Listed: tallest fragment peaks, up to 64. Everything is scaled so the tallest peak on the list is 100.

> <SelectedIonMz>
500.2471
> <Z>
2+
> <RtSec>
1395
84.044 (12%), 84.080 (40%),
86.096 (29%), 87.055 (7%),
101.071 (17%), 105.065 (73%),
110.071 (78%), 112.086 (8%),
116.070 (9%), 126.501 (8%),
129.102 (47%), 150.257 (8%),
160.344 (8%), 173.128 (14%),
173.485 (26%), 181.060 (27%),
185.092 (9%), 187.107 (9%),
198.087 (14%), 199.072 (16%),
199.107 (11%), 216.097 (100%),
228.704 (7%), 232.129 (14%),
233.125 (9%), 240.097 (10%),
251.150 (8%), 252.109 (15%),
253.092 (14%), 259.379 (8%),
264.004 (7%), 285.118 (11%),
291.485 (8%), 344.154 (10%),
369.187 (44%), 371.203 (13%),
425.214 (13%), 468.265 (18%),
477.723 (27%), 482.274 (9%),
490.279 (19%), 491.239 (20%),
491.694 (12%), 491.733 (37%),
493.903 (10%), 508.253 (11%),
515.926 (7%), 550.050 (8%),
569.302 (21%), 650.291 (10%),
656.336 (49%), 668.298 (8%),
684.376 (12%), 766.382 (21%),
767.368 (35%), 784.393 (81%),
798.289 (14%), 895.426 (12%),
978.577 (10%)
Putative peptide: SQQSSIHNV 0.99
Formula: C40H66N14O16
Monoisotopic mass: 998.4781 Da
Bond coverage: 6 of 8
Organism: Homo sapiens
Annotation: 216.097 = b2, 784.393 = y7, 110.071 = H immonium, 656.336 = y6, 369.187 = y3, 491.733 = prec-NH3++, 767.368 = y7-NH3, 86.096 = L/I immonium, 766.382 = y7-H2O, 569.302 = y5, 491.239 = prec-H2O++, 101.071 = Q immonium, 199.072 = b2-NH3, 252.109 = internal HN, 232.129 = y2, 198.087 = b2-H2O, 425.214 = internal SSIH, 84.044 = Q-NH3 immonium, 895.426 = y8-NH3, 344.154 = b3, 233.125 = y4-NH3++, 482.274 = y4, 251.150 = internal IH, 87.055 = N immonium

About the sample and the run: The sample was obtained from Homo sapiens. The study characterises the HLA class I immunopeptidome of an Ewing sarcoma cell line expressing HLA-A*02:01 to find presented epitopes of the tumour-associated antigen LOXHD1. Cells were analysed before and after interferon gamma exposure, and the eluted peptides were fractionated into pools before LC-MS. Experimental condition: run type: fraction series; strain: SK-N-MC expressing HLA-A*02:01; material: cells; health: Ewing sarcoma; treatment: interferon gamma; dose: 100 IU/mL; time: 24 h; extract: HLA class I peptides (bb7.2 immunoprecipitation); fraction: 9. The peptides were measured without protease digestion. These are HCD spectra acquired on Orbitrap Fusion.